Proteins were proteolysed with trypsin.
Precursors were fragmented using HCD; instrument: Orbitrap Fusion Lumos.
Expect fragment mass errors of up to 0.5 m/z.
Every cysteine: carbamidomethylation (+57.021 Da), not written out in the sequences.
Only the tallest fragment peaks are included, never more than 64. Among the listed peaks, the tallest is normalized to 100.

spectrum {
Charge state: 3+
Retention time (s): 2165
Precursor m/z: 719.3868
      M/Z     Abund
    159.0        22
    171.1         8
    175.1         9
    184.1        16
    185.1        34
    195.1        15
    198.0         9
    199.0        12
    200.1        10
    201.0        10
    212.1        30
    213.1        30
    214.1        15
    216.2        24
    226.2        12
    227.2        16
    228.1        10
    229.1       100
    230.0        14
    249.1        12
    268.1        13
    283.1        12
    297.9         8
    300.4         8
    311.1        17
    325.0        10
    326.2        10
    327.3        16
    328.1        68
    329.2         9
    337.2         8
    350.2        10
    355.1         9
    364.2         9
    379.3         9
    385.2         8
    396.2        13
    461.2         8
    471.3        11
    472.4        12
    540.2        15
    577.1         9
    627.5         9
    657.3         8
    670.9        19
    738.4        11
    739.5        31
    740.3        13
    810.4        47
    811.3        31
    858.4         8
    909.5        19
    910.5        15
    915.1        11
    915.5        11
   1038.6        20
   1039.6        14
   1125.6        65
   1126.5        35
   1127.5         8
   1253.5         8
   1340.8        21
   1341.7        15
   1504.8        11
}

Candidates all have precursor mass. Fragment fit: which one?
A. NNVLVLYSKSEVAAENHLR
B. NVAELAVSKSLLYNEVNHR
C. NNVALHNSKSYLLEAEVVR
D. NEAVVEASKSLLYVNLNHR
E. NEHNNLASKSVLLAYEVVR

Option A, NNVLVLYSKSEVAAENHLR.

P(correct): 0.99
Matched peaks:
- y1+, 175.1
- a2+, 201.0
- b2-NH3+, 212.1
- b2+, 229.1
- b3-NH3+, 311.1
- b3+, 328.1
- y11++, 627.5
- y12++, 670.9
- y6+, 739.5
- y6+ 13C, 740.3
- y7+, 810.4
- y7+ 13C, 811.3
- y15++, 858.4
- y8+, 909.5
- y16++, 915.5
- y9+, 1038.6
- y9+ 13C, 1039.6
- y10+, 1125.6
- y10+ 13C, 1126.5
- y11+, 1253.5
- y12+, 1340.8
- y12+ 13C, 1341.7